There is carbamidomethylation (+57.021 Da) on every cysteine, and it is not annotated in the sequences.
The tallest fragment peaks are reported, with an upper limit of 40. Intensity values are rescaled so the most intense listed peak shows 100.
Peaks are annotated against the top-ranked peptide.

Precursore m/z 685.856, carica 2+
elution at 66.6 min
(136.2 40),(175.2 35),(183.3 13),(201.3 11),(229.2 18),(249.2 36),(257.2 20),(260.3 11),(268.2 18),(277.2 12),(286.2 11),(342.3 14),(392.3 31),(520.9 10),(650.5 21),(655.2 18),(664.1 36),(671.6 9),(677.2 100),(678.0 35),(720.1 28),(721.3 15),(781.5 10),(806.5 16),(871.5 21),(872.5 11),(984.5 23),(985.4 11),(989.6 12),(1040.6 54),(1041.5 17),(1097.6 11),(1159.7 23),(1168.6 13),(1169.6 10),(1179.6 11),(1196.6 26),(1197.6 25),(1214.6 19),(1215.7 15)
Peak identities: none made
Putative peptide: unknown

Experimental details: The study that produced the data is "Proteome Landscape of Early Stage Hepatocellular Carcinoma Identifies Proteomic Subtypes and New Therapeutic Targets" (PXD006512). The sample was prepared from Homo sapiens. The digesting enzyme was trypsin. Instrument: Orbitrap Fusion (fragmentation by HCD). MS2 resolution: low (0.5 m/z tolerance).